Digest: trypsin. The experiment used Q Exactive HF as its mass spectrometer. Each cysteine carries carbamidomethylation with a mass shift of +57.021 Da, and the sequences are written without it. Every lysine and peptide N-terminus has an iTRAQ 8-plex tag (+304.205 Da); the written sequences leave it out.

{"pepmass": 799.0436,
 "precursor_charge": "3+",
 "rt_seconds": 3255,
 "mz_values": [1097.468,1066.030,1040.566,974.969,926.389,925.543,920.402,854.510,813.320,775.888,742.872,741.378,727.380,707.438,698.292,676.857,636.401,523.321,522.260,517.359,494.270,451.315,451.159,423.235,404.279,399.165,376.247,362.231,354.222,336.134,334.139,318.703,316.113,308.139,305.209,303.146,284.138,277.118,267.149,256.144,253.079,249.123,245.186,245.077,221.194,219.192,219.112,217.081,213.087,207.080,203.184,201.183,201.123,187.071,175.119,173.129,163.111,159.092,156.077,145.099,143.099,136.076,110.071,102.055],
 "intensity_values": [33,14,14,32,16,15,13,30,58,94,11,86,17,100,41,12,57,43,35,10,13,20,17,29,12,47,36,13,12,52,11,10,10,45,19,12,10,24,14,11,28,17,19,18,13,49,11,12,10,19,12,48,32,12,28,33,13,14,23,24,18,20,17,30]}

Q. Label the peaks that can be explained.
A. y(1) at 175.119, y(3) at 423.235, y(5) at 698.292, y(6) at 813.320, y(9) at 1097.468, b(1) at 376.247, b(2) at 523.321, b(3) at 636.401, b(4) at 707.438, b(5) at 854.510, b(6) at 925.543, b(7) at 1040.566, int. ADE at 316.113, int. FAD at 334.139, imm E at 102.055

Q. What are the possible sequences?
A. AFLAFADEEGNIDCDTFR
Match confidence: very strong, 99%
Runners-up: nothing close

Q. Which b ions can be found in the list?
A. b1, b2, b3, b4, b5, b6 and b7.

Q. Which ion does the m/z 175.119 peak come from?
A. Peak m/z 175.119 -> y(1): the last residue (R), charge 1+.

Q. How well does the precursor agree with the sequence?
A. From the calculated m/z, 799.0441, an error of -0.6 ppm follows.

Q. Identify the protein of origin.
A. Myosin regulatory light chain 2 (C7M84_013542, B7SNI3), residues 108 to 125.